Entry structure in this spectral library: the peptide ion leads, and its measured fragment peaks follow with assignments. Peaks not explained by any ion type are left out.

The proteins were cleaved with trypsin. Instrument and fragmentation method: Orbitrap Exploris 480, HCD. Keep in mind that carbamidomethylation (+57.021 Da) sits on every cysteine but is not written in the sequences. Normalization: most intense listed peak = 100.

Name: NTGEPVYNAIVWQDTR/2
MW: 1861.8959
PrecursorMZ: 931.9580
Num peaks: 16
169.132 25 internal PV-CO
175.118 53 y1
188.103 21 a2
197.128 29 internal PV
216.097 72 b2
273.120 24 b3
276.166 44 y2
705.330 29 y5
804.396 30 y6
917.484 30 y7
988.515 21 y8
1102.550 34 y9
1103.563 41 y9+i
1265.618 42 y10
1461.740 84 y12
1462.737 100 y12+i
Assignment confidence: confident

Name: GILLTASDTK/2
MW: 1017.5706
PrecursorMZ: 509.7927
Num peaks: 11
129.102 100 y1-H2O
130.086 27 y1-NH3
143.118 88 a2
147.113 41 y1
171.112 43 b2
248.160 29 y2
284.197 24 b3
521.254 12 y5
622.299 66 y6
735.383 33 y7
848.470 31 y8
Assignment confidence: confident